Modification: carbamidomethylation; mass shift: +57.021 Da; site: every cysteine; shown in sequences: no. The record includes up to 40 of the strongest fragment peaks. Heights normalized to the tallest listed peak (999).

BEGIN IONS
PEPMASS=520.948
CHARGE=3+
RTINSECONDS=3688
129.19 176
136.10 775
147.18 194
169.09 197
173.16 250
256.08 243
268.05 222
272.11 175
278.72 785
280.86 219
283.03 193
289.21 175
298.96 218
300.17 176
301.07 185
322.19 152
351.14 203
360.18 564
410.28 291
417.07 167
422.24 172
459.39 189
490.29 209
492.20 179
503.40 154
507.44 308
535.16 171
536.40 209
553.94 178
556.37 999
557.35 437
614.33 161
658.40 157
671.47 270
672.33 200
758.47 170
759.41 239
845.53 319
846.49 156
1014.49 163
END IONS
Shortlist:
- GPTLLAYSSDPVAAAK 99%
Mods: none; Formula: C70H113N17O23; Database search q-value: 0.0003; Measured neutral mass: 1559.822 Da
Assigned peaks:
147.18  y1 +K
289.21  y3 +AA
360.18  y4 +A
459.39  y5 +V
556.37  y6 +P
278.72  y6 2+
671.47  y7 +D
758.47  y8 +S
845.53  y9 +S
256.08  b3 +GPT
503.40  b10 2+
129.19  y1-H2O
136.10  immonium Y
557.35  y6 iso1
846.49  y9 iso1

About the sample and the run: Organism(s): Methylorubrum extorquens PA1. Experimental condition: strain: PA1; material: bacterial cells. Digestion enzyme: trypsin. Instrument: Orbitrap Fusion (fragmentation by HCD). MS2 resolution: low (0.5 m/z tolerance).